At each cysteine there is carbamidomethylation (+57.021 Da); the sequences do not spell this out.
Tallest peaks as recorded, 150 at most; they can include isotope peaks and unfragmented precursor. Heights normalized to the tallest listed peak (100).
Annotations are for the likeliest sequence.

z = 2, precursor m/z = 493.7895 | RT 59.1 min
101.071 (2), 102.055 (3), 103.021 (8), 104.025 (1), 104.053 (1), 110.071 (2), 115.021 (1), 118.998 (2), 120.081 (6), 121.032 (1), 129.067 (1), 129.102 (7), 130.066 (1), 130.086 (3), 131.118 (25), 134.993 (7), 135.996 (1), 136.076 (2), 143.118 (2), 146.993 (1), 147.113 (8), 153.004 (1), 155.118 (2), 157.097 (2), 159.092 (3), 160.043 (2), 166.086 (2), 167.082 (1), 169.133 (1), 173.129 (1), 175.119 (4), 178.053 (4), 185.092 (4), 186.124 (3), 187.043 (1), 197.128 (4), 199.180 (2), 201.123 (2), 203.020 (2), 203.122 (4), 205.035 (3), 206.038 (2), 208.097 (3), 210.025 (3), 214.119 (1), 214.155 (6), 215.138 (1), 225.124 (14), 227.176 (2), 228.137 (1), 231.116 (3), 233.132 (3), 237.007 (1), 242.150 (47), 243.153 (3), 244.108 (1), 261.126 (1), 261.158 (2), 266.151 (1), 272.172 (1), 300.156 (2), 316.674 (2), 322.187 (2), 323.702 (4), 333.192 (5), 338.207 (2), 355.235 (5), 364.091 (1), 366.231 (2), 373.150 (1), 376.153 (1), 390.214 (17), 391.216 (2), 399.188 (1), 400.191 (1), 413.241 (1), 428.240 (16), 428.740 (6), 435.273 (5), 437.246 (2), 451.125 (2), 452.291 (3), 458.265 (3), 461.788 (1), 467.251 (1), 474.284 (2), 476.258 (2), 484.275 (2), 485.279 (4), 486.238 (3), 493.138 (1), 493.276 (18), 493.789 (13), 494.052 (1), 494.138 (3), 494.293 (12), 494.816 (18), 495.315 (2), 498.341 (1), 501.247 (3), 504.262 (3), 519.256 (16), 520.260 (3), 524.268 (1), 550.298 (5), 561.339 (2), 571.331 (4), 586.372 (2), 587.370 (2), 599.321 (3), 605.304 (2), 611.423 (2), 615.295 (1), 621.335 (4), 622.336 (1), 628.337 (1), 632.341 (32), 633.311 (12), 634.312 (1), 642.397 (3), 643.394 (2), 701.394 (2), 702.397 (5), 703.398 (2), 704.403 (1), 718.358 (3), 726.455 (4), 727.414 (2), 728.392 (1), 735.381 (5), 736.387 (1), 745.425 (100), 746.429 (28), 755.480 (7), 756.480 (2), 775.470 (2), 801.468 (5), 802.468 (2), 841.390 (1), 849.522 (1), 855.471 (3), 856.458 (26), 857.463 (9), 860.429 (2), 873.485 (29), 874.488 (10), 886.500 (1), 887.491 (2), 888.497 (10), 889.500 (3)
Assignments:
y1 +K	147.113
y2 +W	333.192
y3 +G	390.214
y4 +E	519.256
y5 +L	632.341
y5++	316.674
y6 +I	745.425
y7 +Q	873.485
y7++	437.246
b2 +IQ	242.150
b3 +I	355.235
y1-H2O	129.102
y1-NH3	130.086
y4-H2O	501.247
y6-H2O	727.414
y6-NH3	728.392
y7-H2O	855.471
y7-NH3	856.458
y7-H2O++	428.240
b2-NH3	225.124
b3-NH3	338.207
a2	214.155
precursor-NH3++	485.279
precursor++	493.789
IL-CO internal	199.180
IL internal	227.176
GW internal	244.108
LEG internal	300.156
EGW internal	373.150
ILEG internal	413.241
QILE internal	484.275
LEGW internal	486.238
imm. Q	101.071
imm. E	102.055
imm. W	159.092
b2 isotope	243.153
y3 isotope	391.216
y7-H2O++ isotope	428.740
precursor++ isotope	494.293
y4 isotope	520.260
y6 isotope	746.429
y7-NH3 isotope	857.463
y7 isotope	874.488
Putative peptide: IQILEGWK
Probability correct: 99%
Modified residues: none; Molecular formula: C47H75N11O12; Calculated monoisotopic mass: 985.5597 Da; Error: +4.8 ppm; Share of listed intensity explained: 59%; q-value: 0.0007; From protein: NAD(P)H dehydrogenase [quinone] 1 (NQO1, P15559); Residues: 202-209; Protein's organism: Homo sapiens; Precursor neutral mass: 985.564 Da; Order taken from the database: none
Another precursor seems to contribute: ARFEELNADLFR/3 at m/z 494.26, with y1 175.119, y2 322.187, y3 435.273, y4 550.298, y5 621.335, y6 735.381, b7 860.429

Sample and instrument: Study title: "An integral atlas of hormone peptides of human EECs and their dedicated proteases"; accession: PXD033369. The sample derives from Homo sapiens. Human ileum-derived organoids with doxycycline-inducible NEUROG3 were differentiated into enteroendocrine cells to study prohormone processing. CRISPR-Cas9 knockouts of hormone-processing proteases (PCSK1, PCSK2, PCSK1/PCSK2, CPE, CPB1 and others) were compared with parental and wild-type sibling clones by peptidomics of intracellular lysates and stimulated secretomes, in technical triplicates. Lysates: urea lysis, methanol/chloroform peptide extraction; supernatants acidified. Reduction/alkylation, Oasis HLB SPE. Nano-LC C18 (Poroshell 50 cm), 95 min gradient, Orbitrap Exploris 480 DDA, stepped HCD. Sample details: genotype: CPE knockout. Protein cleavage by trypsin. Spectra were acquired on Orbitrap Exploris 480.